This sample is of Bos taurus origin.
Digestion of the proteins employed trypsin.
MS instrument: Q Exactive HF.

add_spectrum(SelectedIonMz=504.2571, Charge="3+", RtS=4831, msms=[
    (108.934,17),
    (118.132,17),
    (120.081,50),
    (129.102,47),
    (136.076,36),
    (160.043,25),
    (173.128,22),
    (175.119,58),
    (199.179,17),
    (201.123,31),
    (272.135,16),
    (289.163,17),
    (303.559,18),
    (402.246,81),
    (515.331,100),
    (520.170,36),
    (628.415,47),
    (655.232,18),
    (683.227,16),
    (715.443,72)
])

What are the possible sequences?
C[Propionamide]TEDYLSLILNR
Match confidence: 0.99

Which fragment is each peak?
Y immonium (136.08); internal LS-CO (173.13); y1 (175.12); internal LS (201.12); y2-NH3 (272.14); y2 (289.16); y3 (402.25); y4 (515.33); b4 (520.17); y5 (628.42); b5 (683.23); y6 (715.44)

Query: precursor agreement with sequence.
Taking 504.2572 as the calculated m/z, the error equals -0.2 ppm.

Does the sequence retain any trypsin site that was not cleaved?
No site was missed.

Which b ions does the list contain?
b4 and b5.

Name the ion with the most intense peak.
m/z 515.331 represents y4, namely the last 4 residues (ILNR), charge 1+.